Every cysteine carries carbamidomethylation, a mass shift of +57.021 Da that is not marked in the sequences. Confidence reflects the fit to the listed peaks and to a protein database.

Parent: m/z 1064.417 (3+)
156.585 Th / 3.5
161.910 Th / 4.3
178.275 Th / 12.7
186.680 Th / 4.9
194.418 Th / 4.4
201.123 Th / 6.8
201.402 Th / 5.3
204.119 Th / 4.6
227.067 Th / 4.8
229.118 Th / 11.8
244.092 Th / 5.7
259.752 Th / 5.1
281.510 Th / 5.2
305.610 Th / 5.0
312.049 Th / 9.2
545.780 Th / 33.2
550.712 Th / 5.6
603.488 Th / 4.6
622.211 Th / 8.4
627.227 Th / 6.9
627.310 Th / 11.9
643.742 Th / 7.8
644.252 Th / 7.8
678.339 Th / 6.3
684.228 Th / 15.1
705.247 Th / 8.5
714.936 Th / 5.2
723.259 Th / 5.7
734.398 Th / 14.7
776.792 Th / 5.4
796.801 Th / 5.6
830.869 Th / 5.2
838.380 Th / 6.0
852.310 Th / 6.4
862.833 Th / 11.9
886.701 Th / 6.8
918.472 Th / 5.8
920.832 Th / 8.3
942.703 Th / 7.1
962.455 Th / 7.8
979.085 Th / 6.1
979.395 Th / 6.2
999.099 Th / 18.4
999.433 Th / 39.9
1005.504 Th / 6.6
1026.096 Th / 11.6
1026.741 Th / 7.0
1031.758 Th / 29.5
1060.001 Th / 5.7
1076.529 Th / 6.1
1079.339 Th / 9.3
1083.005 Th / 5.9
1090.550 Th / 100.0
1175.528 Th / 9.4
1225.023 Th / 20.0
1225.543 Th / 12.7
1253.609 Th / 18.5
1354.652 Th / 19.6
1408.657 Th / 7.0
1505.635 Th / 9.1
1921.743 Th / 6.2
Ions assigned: none
Shortlist: unassigned
Precursor neutral mass: 3190.229 Da

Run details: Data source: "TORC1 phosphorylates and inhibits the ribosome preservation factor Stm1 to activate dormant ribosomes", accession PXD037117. Organisms in this study: Saccharomyces cerevisiae and Homo sapiens. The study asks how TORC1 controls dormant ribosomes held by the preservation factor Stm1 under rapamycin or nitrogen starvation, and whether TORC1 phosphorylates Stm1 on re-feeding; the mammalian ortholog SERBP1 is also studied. Sample details: extract: phosphopeptides (Fe(III)-IMAC enrichment). Analysis was carried out on Orbitrap Fusion Lumos.